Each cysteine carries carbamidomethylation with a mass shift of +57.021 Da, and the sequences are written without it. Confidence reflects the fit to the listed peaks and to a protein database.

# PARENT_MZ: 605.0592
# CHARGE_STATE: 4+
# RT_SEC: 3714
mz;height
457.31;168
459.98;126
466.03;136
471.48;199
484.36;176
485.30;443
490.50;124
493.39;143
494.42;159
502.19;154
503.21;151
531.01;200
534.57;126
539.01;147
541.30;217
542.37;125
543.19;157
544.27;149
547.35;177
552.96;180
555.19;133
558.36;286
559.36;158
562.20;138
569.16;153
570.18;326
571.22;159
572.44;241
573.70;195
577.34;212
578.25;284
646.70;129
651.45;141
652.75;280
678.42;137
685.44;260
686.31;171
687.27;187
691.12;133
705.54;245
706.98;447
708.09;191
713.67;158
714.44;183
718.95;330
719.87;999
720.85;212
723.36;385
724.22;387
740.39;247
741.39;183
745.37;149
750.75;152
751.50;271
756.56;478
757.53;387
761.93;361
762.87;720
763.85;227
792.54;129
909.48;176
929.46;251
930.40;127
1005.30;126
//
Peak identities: 719.87 [y20+++], 762.87 [y21+++], 706.98 [y13++], 485.30 [y4+], 723.36 [y6-H2O+], 929.46 [y8+], 687.27 [b6+], 909.48 [y17++], 792.54 [y15++], 930.40 [y8+ isotope], 1005.30 [b9+]
Sequence: METTHSFGNPSISVSTQQPPK[Label:13C(6)15N(2)]K[Label:13C(6)15N(2)] [0.99]
Modified residues: a heavy SILAC label on K21 and a heavy SILAC label on K22; Molecular formula: C91[13C]12H165N25[15N]4O35S; Monoisotopic mass: 2416.2028 Da; Share of listed intensity explained: 27%; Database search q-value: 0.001; Precursor neutral mass: 2416.208 Da; Residues whose order the peaks leave open: T3-H5, G8-N9, P10-V14, S15-Q18, P19-K22

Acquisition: Source species: Homo sapiens. Conditions of this sample: strain: RPE-1; material: cell lysate; extract: GFP nanotrap immunoprecipitation; silac channels: GFP (light), GFP-SNX3 (medium), GFP-SNX12 (heavy). The peptides come from proteins digested with trypsin. Acquisition: CID on LTQ Orbitrap Velos. Fragment tolerance: 0.5 m/z.